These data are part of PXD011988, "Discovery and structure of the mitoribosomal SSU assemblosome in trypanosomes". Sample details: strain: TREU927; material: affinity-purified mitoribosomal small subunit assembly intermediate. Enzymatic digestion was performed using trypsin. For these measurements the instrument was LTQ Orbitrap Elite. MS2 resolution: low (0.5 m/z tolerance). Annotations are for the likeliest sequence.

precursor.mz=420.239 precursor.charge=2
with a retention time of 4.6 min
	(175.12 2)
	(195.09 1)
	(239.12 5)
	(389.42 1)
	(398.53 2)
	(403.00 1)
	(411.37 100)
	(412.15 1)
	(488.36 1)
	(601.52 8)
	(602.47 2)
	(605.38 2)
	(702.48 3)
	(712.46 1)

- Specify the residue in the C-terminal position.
  R (arginine).

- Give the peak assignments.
  y1 175.12, y5 601.52, y6 702.48, b2 239.12, precursor-H2O 2+ 411.37, y5 isotope 602.47

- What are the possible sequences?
  HTLAIER, probability 0.99

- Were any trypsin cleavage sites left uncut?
  No missed cleavages.